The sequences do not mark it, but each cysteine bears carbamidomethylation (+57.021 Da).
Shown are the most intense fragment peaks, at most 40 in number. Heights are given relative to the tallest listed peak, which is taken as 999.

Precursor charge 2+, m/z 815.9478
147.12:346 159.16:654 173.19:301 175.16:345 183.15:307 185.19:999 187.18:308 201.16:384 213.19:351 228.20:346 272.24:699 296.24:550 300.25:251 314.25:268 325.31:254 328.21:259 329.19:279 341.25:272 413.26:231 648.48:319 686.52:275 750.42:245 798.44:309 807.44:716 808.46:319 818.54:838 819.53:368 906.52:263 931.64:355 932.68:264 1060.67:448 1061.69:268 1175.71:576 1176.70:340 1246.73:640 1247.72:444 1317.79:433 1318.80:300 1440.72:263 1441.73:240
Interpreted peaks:
* 175.16 = y1 +R
* 272.24 = y2 +P
* 648.48 = y5 +QTF
* 818.54 = y7 +GI
* 931.64 = y8 +L
* 1060.67 = y9 +E
* 1175.71 = y10 +D
* 1246.73 = y11 +A
* 1317.79 = y12 +A
* 201.16 = b2 +LS
* 314.25 = b3 +L
* 750.42 = y14-H2O++
* 183.15 = b2-H2O
* 296.24 = b3-H2O
* 173.19 = a2
* 819.53 = y7 iso1
* 932.68 = y8 iso1
* 1061.69 = y9 iso1
* 1176.70 = y10 iso1
* 1247.72 = y11 iso1
* 1318.80 = y12 iso1
Top hit: LSLAADELGIQTFPR [confident]
Formula: C73H119N19O23
Theoretical neutral mass: 1629.8726 Da
Precursor error: +5.2 ppm
Share of listed intensity explained: 56%
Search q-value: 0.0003
Organism: Trypanosoma brucei
Observed mass: 1629.881 Da

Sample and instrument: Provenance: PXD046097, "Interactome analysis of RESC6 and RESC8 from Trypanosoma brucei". The sample was sourced from Trypanosoma brucei. Sample conditions: strain: procyclic form 29-13; material: mitochondrial extract; extract: streptavidin pulldown of biotinylated proteins; genotype: RESC6-TurboID, RESC14 RNAi. The proteins had been digested by trypsin. Instrument: Orbitrap Fusion Lumos (fragmentation by HCD). The fragment scans are low resolution (about ±0.5 m/z).